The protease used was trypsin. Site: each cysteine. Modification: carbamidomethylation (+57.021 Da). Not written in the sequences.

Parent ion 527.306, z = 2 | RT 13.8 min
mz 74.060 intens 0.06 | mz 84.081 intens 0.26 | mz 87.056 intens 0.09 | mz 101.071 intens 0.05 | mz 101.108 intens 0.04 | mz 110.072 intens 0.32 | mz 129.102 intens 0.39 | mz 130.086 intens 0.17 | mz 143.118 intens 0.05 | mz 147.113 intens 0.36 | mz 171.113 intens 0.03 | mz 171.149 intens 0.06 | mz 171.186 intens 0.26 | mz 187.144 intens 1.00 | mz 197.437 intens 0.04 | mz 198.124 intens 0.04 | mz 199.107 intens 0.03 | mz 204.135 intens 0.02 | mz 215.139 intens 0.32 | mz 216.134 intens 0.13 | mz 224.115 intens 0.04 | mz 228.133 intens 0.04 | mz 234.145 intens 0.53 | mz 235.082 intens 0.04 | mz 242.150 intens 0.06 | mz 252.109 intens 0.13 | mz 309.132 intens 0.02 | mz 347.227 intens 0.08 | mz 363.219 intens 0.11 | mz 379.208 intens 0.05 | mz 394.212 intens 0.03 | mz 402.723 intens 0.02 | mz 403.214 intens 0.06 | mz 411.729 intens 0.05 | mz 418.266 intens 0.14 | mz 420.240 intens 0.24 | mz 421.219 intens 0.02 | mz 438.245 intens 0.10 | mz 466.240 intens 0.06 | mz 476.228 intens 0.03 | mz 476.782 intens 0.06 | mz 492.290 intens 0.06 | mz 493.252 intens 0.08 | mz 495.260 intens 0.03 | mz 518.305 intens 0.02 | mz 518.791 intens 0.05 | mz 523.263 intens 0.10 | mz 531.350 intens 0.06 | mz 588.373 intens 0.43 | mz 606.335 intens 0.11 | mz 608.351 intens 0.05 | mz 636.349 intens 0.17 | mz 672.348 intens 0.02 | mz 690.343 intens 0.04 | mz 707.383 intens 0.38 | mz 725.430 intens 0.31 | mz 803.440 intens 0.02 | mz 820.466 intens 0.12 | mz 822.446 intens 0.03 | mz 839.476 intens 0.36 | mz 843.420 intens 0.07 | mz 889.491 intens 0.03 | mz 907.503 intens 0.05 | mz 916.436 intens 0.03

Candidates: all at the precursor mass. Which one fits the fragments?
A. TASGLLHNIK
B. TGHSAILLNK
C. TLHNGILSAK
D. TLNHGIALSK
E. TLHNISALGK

It's D: TLNHGIALSK.

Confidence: firm, 99%
Peak annotations: 147.113 (y1), 234.145 (y2), 347.227 (y3), 418.266 (y4), 531.350 (y5), 588.373 (y6), 725.430 (y7), 363.219 (y7²⁺), 839.476 (y8), 420.240 (y8²⁺), 476.782 (y9²⁺), 215.139 (b2), 466.240 (b4), 523.263 (b5), 636.349 (b6), 707.383 (b7), 820.466 (b8), 907.503 (b9), 129.102 (y1-H2O), 130.086 (y1-NH3), 216.134 (y2-H2O), 822.446 (y8-NH3), 411.729 (y8-NH3²⁺), 803.440 (b8-NH3), 889.491 (b9-H2O), 74.060 (a1), 187.144 (a2), 438.245 (a4), 608.351 (a6), 518.305 (parent-H2O²⁺), 518.791 (parent-NH3²⁺), 143.118 (internal GI-CO), 171.113 (internal GI), 224.115 (internal NH-CO), 228.133 (internal LN), 242.150 (internal GIA), 252.109 (internal NH), 309.132 (internal NHG), 379.208 (internal HGIA), 84.081 (imm K-NH3), 87.056 (imm N), 101.108 (imm K), 110.072 (imm H)